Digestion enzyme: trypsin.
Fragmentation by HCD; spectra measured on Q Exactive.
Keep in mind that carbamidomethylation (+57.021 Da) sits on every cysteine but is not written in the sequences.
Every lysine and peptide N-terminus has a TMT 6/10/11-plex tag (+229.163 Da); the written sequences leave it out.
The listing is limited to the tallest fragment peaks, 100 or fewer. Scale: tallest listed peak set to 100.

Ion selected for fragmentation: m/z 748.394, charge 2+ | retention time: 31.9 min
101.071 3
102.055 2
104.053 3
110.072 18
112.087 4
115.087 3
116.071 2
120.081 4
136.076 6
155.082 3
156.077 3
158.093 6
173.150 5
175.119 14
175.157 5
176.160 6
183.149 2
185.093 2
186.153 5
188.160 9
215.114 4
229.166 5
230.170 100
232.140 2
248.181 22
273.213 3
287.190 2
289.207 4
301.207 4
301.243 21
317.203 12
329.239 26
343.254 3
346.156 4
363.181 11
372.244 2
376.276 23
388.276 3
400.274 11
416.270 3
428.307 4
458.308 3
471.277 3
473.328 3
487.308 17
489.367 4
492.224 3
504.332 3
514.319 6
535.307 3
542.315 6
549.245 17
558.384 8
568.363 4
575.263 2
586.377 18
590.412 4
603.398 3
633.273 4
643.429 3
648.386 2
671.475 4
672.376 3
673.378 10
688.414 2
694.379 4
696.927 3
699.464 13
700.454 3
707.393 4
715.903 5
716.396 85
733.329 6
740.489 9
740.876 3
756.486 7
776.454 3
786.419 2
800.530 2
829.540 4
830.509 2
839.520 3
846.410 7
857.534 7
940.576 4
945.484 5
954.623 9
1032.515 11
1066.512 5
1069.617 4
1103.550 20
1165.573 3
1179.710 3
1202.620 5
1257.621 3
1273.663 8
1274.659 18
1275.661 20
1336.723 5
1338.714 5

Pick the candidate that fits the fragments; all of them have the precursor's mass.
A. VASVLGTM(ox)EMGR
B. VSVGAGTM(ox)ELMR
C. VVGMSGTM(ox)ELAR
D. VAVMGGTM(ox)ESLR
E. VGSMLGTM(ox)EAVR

Candidate A: VASVLGTM(ox)EMGR.

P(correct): 99%
Fragment matches:
230.170 → cleaved tag
716.396 → precursor-CH4SO²⁺
329.239 → b1
301.243 → a1
1103.550 → y11-CH4SO
586.377 → b4
487.308 → b3
175.119 → y1
699.464 → b5
400.274 → b2
1032.515 → y10-CH4SO
363.181 → y3
558.384 → a4
857.534 → b7
846.410 → y8-CH4SO
756.486 → b6
733.329 → y7-CH4SO
158.093 → y1-NH3
945.484 → y9-CH4SO
1069.617 → b9-CH4SO
112.087 → imm. R-NH3
215.114 → y2-NH3
568.363 → b4-H2O
829.540 → a7
346.156 → y3-NH3
839.520 → b7-H2O
104.053 → imm. M
492.224 → y4
232.140 → y2
102.055 → imm. E
575.263 → y5-CH4SO